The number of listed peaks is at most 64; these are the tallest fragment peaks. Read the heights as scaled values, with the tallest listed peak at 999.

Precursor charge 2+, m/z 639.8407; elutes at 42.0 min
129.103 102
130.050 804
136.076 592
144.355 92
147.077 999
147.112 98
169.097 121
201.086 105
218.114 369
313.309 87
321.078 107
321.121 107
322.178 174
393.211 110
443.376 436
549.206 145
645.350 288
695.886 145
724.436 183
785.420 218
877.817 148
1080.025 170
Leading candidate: KAAASINEYLAQ [0.90]
Theoretical neutral mass: 1277.6616 Da
Precursor mass error: +4.1 ppm
Share of listed intensity explained: 57%
Cleavages seen: 3 of 11
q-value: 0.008
From protein: Glutamate synthase (NADPH), homotetrameric (HMPREF9195_00911, A0AA87TGR8)
Residues: 492-503
Observed mass: 1277.667 Da
Fragment assignments:
147.077	y1
130.050	y1-NH3
136.076	imm(Y)
218.114	y2
785.420	b8
393.211	b8 2+
201.086	y2-NH3

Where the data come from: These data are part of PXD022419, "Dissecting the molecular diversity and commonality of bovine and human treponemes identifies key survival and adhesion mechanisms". Experimental condition: material: cell pellet. Enzymatic digestion was performed using trypsin. What were the spectra measured on? Q Exactive.